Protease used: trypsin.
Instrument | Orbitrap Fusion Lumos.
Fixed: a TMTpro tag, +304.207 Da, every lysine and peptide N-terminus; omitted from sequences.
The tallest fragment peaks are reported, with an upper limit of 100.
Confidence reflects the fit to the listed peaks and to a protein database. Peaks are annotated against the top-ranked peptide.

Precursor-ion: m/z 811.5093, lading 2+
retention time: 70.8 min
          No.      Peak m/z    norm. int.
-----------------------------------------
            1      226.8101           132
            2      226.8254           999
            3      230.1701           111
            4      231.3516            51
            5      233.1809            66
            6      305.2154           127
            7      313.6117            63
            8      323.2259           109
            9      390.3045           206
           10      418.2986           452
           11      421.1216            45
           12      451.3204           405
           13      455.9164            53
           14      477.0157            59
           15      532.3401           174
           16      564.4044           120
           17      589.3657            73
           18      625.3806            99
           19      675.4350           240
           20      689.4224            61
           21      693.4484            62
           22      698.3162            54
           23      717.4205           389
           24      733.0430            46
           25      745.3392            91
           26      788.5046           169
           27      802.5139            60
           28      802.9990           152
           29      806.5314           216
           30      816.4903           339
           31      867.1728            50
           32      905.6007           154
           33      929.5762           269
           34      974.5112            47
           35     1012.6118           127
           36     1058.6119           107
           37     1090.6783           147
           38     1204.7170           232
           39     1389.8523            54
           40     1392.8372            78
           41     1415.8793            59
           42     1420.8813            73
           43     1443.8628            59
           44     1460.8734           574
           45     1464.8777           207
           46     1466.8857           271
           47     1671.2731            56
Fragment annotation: 451.3204 (y1), 564.4044 (y2), 693.4484 (y3), 806.5314 (y4), 905.6007 (y5), 1090.6783 (y7), 1204.7170 (y8), 418.2986 (b1), 532.3401 (b2), 589.3657 (b3), 717.4205 (b4), 816.4903 (b5), 929.5762 (b6), 1058.6119 (b7), 675.4350 (y3-H2O), 390.3045 (a1), 689.4224 (a4), 802.5139 (prec-H2O²⁺), 802.9990 (prec-NH3²⁺), 305.2154 (intact tag)
Best hit: INGQVIT(fo)IK [good, 90%]
Modifications: formylation on T7
Elemental formula: C61[13C]14H130N14[15N]4O20
Monoisotopic mass: 1621.0060 Da
Explained intensity: 51%
Backbone bonds with an ion: 8 of 8
Observed mass: 1621.004 Da
Residues whose order the peaks leave open: none